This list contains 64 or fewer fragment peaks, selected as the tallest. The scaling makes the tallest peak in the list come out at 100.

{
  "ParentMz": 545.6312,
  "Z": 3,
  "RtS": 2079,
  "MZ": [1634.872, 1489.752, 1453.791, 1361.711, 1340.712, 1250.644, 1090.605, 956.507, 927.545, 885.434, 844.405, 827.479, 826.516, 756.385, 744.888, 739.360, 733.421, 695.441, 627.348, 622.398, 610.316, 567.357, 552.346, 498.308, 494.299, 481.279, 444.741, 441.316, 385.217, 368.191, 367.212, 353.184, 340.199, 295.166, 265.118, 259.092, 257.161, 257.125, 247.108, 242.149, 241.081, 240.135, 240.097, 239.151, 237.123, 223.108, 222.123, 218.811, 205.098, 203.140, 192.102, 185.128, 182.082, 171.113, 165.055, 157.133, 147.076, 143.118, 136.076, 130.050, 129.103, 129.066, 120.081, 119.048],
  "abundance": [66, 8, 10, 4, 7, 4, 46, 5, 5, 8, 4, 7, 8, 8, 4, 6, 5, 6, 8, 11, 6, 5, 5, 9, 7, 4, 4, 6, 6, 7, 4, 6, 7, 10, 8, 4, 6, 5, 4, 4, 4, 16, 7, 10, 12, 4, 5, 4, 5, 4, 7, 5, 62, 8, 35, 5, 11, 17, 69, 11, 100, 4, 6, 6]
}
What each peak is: 136.08: Imm-Y | 182.08: y1 | 239.15: b2-H2O | 240.14: b2-NH3 | 257.16: b2 | 295.17: y2 | 367.21: b3-H2O | 368.19: b3-NH3 | 385.22: b3 | 441.32: internal KKAL | 481.28: b4-NH3 | 494.30: y4 | 498.31: b4 | 610.32: b5-NH3 | 622.40: y5 | 627.35: b5 | 733.42: y6-NH3 | 739.36: b6-NH3 | 744.89: y12-H2O(2+) | 756.39: b6 | 885.43: b7 | 1250.64: y10 | 1340.71: b11 | 1361.71: y11-NH3 | 1453.79: b12 | 1489.75: y12-NH3 | 1634.87: precursor
Plausible peptides: {"KQQLEEEQKKALY": "secure, 99%"}
Mods: none
Mass error: +2.6 ppm
Explained intensity: 49%
Bond coverage: 10 of 12
Source protein: Ceramide kinase (CERK, Q8TCT0)
Position in protein: 358-370
Organism: Homo sapiens
Neutral mass: 1633.872 Da
Order taken from the database: K1-Q2, K10-A11

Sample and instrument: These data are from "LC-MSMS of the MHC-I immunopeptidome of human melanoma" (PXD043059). Material from Homo sapiens was analysed. Experimental condition: extract: MHC class I immunoprecipitated peptides. No protease step here; the peptides were measured undigested. The instrument was orbitrap.